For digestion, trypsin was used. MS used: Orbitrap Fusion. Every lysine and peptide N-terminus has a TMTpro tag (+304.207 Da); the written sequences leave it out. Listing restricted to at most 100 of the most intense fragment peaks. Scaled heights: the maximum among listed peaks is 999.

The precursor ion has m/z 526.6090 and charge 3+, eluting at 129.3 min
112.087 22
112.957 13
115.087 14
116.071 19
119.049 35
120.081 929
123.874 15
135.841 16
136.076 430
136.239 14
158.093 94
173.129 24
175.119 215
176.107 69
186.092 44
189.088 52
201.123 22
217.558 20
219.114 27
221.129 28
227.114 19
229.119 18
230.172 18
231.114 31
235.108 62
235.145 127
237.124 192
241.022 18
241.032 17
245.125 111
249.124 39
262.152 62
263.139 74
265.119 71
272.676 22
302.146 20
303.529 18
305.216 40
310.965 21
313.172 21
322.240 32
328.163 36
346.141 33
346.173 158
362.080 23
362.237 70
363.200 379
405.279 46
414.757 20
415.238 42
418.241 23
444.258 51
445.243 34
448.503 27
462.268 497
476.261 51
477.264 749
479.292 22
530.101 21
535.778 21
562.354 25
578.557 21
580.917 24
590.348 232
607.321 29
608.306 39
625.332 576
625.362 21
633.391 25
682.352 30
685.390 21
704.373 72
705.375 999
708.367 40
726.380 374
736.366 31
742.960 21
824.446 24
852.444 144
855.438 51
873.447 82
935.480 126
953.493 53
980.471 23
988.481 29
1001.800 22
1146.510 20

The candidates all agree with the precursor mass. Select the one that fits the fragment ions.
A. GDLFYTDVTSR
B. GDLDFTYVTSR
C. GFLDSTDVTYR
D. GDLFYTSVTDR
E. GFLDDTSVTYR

B - GDLDFTYVTSR. Matched b and y ions: 8 for A, 15 for B, 3 for C, 5 for D and 7 for E.

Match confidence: confident
Interpreted peaks: 112.087 imm R-NH3, 120.081 imm F, 136.076 imm Y, 158.093 y1-NH3, 173.129 int(VT-CO), 175.119 y1, 189.088 int(TS), 201.123 int(VT), 221.129 int(FT-CO), 229.119 int(DL), 231.114 int(FT-H2O), 235.145 int(YV-CO), 237.124 int(TY-CO), 245.125 y2-NH3, 249.124 int(FT), 262.152 y2, 263.139 int(YV), 265.119 int(TY), 305.216 intact tag, 313.172 y5^2+, 346.173 y3-NH3, 362.237 b1, 363.200 y3, 444.258 y4-H2O, 445.243 y4-NH3, 462.268 y4, 477.264 b2, 562.354 a3, 590.348 b3, 607.321 y5-H2O, 608.306 y5-NH3, 625.332 y5, 705.375 b4, 708.367 y6-H2O, 726.380 y6, 824.446 a5, 852.444 b5, 855.438 y7-H2O, 873.447 y7, 935.480 b6-H2O, 953.493 b6, 988.481 y8